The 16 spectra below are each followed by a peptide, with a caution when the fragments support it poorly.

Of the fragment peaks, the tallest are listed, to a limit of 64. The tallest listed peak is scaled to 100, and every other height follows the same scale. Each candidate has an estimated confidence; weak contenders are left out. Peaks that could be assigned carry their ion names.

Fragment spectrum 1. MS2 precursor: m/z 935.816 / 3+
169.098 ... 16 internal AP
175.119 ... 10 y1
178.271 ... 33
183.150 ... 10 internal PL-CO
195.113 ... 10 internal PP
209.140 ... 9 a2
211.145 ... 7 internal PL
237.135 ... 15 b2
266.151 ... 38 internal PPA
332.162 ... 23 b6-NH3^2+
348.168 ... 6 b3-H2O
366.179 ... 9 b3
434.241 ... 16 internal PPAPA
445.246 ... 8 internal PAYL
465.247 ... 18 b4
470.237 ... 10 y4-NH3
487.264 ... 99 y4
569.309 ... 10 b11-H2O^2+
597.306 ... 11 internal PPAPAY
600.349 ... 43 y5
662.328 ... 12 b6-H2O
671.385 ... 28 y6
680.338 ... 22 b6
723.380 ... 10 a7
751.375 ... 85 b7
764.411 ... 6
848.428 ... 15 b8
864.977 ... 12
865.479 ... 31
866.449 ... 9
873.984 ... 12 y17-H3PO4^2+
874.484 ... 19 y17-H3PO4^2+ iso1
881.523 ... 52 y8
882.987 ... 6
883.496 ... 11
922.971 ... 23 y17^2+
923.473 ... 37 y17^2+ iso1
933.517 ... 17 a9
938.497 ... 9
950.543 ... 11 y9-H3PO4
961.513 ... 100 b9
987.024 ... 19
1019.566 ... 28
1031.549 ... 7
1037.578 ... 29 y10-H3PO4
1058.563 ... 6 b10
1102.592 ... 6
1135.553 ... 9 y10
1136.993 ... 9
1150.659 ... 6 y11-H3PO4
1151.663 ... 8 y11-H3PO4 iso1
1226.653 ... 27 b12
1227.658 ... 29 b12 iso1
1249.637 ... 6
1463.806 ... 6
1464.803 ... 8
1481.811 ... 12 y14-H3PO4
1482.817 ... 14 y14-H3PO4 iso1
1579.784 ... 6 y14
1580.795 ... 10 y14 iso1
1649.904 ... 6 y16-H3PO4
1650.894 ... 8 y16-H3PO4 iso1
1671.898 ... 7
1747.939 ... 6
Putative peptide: HVEVSQAPLPPAPAYLSS(+79.97)PLALPSQR
Estimated probability: 90%
Competing matches: HVEVSQAPLPPAPAYLS(+79.97)SPLALPSQR, 10%
The site of the modification is ambiguous.
Formula: C124H198N33O39P | Measured neutral mass: 2804.426 Da

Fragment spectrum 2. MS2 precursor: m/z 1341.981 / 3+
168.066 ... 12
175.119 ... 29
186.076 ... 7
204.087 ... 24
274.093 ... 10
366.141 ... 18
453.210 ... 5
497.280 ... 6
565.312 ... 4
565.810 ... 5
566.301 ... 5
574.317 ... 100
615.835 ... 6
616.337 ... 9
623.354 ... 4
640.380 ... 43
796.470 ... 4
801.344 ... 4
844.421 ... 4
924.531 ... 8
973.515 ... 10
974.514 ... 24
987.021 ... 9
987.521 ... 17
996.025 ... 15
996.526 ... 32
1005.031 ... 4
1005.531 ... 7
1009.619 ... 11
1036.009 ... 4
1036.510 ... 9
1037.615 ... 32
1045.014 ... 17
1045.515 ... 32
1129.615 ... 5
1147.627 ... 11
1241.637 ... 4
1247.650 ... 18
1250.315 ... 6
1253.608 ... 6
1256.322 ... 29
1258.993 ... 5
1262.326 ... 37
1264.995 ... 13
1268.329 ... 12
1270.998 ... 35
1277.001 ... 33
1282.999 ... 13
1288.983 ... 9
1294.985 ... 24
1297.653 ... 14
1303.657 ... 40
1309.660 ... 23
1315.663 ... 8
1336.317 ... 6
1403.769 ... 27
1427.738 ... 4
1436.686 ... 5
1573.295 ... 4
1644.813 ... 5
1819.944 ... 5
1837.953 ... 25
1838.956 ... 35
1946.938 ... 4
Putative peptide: no reliable match
Measured neutral mass: 4022.921 Da

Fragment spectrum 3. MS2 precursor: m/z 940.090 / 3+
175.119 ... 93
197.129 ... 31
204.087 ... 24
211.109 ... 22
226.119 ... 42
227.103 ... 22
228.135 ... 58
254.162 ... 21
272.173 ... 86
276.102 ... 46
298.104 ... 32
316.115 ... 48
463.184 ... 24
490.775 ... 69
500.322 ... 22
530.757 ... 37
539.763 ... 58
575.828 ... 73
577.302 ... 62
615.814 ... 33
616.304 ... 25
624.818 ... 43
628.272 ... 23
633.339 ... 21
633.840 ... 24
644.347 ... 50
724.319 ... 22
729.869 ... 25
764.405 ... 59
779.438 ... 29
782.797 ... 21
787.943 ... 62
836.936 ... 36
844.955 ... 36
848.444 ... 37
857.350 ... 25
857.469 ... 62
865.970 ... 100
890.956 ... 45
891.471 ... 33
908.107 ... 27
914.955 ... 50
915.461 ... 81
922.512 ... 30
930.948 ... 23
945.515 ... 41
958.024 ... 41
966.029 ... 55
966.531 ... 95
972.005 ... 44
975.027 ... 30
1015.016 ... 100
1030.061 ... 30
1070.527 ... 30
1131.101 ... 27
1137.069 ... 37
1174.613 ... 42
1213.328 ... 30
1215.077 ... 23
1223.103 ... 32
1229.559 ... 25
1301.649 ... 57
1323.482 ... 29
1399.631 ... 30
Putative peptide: not identified
Measured neutral mass: 2817.248 Da

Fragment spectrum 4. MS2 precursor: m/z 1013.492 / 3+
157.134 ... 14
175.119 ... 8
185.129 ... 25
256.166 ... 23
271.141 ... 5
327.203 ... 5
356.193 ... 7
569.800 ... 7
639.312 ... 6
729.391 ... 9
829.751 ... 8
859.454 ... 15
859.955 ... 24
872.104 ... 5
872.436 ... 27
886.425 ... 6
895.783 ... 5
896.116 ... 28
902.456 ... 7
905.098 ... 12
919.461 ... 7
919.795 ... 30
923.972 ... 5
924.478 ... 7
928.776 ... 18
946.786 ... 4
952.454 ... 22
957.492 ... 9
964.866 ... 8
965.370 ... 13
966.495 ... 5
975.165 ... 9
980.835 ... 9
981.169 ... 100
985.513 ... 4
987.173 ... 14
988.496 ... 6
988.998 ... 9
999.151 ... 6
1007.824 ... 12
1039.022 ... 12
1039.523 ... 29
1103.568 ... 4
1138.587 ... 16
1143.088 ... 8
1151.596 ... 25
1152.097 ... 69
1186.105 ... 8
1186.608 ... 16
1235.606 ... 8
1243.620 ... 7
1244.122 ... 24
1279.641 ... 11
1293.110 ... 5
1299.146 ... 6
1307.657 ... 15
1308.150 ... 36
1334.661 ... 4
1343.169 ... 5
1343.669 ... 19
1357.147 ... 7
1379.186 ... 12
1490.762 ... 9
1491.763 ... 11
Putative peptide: unidentified
Measured neutral mass: 3037.454 Da

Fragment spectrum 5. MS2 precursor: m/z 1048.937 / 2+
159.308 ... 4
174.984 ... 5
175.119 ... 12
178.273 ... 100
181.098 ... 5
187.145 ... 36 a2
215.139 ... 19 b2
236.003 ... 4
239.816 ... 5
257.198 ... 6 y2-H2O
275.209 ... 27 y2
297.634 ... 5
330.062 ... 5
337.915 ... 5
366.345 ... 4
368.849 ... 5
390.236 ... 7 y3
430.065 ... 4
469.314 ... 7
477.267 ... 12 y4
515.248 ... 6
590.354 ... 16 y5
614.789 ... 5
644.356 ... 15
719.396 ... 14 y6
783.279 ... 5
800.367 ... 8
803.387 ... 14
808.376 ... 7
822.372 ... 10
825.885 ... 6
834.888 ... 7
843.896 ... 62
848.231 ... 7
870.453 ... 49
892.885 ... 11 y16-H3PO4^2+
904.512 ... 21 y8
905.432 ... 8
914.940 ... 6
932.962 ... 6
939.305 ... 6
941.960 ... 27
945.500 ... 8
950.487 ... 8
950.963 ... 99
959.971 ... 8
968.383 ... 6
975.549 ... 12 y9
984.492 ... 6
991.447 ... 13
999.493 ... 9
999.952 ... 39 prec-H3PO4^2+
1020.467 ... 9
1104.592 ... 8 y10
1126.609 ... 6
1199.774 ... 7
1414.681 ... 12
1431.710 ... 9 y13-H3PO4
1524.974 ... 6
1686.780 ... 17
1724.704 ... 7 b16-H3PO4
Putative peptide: TIAS(+79.97)DS(+79.97)EEEAGKELSDKK
Estimated probability: 95%
Formula: C79H135N21O41P2 | Measured neutral mass: 2095.859 Da

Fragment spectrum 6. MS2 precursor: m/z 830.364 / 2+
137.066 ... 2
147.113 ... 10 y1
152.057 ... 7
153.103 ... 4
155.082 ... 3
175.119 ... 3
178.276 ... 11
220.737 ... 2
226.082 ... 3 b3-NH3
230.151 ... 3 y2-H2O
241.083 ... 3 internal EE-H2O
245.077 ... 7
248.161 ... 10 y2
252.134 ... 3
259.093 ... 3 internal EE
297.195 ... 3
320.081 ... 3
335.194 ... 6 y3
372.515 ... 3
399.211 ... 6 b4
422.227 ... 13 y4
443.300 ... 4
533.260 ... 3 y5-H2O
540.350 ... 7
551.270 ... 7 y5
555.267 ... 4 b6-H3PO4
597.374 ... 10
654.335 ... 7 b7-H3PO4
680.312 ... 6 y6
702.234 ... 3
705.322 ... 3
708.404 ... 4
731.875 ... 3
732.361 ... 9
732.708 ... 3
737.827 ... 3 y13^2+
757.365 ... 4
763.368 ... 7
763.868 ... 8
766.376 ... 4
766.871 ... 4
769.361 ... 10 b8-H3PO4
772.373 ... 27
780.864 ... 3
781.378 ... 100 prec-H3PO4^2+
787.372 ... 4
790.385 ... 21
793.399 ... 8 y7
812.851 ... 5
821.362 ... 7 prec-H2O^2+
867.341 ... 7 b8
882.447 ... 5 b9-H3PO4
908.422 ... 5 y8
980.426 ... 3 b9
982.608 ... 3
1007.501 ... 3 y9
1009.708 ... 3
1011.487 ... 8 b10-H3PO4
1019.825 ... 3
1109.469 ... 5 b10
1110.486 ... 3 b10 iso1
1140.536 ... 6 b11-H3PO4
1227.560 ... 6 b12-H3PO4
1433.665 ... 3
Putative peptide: GQGRS(+79.97)SVDLEESSTK
Estimated probability: 55%
Competing matches: GQGRSS(+79.97)VDLEESSTK, 45%
The site of the modification is ambiguous.
Measured neutral mass: 1658.713 Da

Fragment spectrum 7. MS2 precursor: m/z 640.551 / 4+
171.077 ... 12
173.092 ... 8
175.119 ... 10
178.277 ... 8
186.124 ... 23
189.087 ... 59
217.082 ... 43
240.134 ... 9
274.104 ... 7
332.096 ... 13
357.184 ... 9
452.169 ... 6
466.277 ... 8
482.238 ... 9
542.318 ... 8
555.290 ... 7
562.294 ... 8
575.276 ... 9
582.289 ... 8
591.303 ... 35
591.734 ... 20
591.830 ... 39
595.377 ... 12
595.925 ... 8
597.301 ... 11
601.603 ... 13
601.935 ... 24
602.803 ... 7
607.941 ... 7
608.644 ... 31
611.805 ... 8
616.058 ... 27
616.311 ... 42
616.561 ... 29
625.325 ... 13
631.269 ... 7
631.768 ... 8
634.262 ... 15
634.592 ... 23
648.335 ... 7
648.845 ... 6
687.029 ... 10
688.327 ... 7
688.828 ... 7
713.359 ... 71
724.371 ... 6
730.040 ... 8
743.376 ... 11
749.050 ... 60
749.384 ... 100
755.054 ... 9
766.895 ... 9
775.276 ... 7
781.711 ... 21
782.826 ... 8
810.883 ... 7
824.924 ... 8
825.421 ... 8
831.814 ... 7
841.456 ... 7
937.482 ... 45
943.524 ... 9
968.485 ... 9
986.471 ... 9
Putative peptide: not identified
Measured neutral mass: 2558.175 Da

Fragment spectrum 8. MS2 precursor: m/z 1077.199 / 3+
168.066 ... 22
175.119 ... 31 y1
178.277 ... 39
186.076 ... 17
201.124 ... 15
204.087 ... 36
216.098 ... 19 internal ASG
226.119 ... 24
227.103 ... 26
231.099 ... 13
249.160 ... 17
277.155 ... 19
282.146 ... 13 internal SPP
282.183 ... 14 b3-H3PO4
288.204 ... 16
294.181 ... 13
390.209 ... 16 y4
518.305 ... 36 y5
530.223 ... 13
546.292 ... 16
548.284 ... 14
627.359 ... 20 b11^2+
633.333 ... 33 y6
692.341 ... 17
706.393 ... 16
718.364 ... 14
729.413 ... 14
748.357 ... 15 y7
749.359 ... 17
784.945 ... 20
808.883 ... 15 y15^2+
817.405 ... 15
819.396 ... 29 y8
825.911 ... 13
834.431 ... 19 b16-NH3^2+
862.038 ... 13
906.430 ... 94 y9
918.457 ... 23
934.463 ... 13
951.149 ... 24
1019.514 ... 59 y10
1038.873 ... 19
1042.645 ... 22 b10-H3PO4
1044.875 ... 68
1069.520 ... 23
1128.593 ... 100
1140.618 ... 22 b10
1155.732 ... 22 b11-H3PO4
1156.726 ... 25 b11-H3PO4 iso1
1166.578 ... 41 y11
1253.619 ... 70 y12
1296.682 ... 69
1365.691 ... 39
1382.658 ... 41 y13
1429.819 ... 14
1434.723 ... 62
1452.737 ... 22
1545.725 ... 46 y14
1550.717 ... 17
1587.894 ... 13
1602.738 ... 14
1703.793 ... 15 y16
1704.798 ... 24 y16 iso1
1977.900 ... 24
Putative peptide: VLS(+79.97)PLRSPPLIGSESAYESFLSADDKASGR
Estimated probability: 70%
Competing matches: VLSPLRS(+79.97)PPLIGSESAYESFLSADDKASGR, 30%
The site of the modification is ambiguous.
Measured neutral mass: 3228.575 Da

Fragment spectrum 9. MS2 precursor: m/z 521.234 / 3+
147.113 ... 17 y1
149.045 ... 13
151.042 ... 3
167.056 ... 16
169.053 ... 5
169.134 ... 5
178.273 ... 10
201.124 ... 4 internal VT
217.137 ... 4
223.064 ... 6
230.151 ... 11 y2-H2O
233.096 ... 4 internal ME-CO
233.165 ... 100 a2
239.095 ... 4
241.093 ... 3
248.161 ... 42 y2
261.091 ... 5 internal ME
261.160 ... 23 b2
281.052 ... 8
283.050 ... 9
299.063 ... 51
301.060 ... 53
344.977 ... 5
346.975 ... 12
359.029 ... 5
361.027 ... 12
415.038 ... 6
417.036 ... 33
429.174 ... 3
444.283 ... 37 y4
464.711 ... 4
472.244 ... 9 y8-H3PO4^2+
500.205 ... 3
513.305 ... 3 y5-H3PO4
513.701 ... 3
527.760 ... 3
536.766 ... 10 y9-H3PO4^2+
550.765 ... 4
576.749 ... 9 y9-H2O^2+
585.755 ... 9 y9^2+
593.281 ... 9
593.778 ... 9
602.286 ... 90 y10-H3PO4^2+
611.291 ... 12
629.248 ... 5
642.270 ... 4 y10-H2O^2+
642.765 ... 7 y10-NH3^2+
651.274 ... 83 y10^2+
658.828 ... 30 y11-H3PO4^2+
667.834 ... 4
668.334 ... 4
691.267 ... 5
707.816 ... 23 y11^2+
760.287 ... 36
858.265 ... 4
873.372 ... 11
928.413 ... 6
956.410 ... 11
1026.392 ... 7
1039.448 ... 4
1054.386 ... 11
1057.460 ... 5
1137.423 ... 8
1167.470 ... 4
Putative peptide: FLMEC(+57.02)RNS(+79.97)PVTK
Estimated probability: 99%
Formula: C63H105N18O22PS2 | Measured neutral mass: 1560.680 Da

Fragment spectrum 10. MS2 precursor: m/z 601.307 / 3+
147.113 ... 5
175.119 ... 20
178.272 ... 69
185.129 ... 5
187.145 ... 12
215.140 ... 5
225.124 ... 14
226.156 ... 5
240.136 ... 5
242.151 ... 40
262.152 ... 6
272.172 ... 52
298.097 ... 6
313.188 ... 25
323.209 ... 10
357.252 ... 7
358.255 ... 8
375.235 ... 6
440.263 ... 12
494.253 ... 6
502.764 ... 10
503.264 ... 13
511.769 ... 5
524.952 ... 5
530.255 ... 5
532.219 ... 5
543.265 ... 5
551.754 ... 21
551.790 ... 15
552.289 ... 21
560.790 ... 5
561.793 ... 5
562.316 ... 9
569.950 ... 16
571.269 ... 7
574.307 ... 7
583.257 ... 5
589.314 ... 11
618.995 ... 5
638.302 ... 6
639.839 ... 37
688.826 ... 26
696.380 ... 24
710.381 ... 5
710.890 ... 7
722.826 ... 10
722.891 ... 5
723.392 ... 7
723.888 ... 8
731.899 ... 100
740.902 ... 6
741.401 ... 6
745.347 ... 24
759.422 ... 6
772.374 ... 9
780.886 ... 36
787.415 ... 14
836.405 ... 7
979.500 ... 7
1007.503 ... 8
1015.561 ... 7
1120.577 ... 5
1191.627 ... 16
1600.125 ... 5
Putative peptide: none found
Measured neutral mass: 1800.899 Da

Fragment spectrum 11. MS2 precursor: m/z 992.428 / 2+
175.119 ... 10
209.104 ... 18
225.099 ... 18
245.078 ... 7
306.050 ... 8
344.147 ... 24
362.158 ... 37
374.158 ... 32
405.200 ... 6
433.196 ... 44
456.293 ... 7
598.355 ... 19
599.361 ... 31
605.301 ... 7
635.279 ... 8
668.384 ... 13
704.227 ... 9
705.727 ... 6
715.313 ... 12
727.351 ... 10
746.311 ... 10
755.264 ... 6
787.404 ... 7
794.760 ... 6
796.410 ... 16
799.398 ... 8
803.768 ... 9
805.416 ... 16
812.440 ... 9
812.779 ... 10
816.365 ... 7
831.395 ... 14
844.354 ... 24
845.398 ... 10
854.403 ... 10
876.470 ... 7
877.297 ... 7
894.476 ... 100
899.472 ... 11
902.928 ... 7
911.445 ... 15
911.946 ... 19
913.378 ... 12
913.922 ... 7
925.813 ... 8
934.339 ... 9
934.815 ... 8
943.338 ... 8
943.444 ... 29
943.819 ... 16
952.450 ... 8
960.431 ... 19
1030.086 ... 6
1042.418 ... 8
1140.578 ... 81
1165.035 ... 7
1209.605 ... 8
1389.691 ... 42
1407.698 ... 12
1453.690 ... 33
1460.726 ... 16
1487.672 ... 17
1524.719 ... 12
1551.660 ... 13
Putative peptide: not identified
Measured neutral mass: 1982.841 Da

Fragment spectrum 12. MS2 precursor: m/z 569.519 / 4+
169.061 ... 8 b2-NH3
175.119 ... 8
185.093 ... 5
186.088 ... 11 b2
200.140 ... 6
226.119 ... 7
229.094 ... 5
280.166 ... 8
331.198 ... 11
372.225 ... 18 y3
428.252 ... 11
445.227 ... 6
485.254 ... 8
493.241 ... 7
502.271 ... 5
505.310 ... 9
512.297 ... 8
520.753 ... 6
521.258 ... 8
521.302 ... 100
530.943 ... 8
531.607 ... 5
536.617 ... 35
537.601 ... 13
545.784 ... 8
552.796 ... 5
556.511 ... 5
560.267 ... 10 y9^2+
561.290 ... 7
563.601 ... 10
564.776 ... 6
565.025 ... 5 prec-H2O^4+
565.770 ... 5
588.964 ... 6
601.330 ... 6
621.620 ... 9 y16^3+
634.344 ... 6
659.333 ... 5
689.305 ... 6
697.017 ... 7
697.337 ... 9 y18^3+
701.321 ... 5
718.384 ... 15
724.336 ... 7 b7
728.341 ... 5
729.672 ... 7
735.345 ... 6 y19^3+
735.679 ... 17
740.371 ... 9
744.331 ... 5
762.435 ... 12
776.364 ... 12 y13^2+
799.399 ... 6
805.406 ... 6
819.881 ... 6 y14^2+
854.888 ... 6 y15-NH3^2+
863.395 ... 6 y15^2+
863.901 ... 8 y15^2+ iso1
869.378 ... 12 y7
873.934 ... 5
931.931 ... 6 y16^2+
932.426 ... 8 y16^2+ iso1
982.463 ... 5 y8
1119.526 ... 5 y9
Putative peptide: ANNIHSSPSFTHLDKSS(+79.97)PQK
Estimated probability: 80%
Competing matches: ANNIHSSPSFTHLDKS(+79.97)SPQK, 20%
The site of the modification is ambiguous.
Measured neutral mass: 2274.047 Da

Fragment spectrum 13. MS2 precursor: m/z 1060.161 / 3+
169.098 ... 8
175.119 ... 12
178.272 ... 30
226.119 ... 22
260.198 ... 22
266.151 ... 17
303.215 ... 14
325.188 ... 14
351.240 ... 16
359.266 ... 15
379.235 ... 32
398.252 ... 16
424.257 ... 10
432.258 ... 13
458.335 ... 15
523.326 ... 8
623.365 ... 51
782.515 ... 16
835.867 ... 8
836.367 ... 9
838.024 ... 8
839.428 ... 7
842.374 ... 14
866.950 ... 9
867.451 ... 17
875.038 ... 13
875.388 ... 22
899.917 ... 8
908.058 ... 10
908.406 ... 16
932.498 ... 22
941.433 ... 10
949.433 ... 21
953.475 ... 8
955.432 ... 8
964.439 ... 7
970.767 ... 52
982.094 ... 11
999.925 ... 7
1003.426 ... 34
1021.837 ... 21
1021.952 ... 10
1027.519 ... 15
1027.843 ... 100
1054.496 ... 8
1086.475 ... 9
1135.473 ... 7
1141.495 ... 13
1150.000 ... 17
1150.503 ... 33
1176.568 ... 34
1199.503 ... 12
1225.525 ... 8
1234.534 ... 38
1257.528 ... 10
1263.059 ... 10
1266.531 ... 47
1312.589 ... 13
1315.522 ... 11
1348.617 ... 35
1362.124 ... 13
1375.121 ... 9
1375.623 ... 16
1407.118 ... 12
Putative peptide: unknown
Measured neutral mass: 3177.461 Da

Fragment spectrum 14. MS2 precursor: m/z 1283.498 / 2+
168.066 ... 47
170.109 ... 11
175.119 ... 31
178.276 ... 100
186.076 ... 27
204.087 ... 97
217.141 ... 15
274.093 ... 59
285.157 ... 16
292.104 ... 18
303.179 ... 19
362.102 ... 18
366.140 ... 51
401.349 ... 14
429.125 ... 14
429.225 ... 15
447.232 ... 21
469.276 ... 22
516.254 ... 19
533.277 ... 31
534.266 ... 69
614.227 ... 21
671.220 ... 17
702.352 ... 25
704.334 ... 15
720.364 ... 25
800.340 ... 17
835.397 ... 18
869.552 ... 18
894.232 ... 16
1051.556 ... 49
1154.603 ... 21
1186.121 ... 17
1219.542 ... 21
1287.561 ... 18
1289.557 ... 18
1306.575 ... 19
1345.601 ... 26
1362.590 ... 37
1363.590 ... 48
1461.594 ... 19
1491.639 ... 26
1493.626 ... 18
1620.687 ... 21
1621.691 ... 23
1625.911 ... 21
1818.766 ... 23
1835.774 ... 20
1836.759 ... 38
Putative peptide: unknown
Measured neutral mass: 2564.981 Da

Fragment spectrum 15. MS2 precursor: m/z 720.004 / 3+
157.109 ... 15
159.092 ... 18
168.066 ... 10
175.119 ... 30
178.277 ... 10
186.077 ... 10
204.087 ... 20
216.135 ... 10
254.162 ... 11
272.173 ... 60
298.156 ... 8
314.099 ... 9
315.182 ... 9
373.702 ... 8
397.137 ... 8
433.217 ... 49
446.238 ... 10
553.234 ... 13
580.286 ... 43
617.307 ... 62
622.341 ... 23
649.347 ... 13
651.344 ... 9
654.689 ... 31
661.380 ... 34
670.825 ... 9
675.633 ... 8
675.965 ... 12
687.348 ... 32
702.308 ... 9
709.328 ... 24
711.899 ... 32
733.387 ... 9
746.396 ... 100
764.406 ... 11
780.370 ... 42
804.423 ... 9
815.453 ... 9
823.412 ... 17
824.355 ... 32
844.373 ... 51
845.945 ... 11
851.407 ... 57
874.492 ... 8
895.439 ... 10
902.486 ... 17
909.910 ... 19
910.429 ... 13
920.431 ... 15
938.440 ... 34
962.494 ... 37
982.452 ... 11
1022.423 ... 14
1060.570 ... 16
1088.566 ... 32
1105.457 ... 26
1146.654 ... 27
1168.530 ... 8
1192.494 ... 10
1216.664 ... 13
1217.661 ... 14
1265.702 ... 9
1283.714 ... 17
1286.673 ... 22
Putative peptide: unassigned
Measured neutral mass: 2156.990 Da

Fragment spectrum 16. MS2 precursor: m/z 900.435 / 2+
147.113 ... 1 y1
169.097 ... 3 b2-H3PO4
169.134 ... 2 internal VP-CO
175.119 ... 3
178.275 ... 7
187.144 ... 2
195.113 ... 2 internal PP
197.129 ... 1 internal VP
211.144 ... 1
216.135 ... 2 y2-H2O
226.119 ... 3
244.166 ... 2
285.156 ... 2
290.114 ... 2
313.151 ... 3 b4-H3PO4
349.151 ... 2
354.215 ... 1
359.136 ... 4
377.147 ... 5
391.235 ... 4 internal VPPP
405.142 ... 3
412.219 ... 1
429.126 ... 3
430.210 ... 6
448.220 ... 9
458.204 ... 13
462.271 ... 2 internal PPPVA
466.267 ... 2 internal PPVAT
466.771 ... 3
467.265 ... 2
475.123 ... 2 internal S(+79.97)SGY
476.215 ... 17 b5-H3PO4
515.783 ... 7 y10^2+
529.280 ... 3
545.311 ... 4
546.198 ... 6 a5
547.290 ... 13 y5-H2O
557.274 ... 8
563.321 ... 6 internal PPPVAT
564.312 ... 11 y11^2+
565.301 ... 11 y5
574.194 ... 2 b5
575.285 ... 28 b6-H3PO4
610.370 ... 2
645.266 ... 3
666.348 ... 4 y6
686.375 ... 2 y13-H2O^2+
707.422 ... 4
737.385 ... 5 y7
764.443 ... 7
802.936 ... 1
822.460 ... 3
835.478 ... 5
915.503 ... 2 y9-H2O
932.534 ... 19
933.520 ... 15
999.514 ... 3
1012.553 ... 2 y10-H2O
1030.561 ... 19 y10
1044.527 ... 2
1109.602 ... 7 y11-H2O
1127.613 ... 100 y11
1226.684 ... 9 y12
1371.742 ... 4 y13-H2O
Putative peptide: VS(+79.97)SGYVPPPVATPFSSK
Estimated probability: 65%
Competing matches: VSS(+79.97)GYVPPPVATPFSSK, 35%
The site of the modification is ambiguous.
Measured neutral mass: 1798.855 Da

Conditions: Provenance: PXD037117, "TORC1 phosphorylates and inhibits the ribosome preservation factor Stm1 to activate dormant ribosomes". Species listed for the study: Saccharomyces cerevisiae and Homo sapiens. The study asks how TORC1 controls dormant ribosomes held by the preservation factor Stm1 under rapamycin or nitrogen starvation, and whether TORC1 phosphorylates Stm1 on re-feeding; the mammalian ortholog SERBP1 is also studied. Acquired on Orbitrap Fusion Lumos.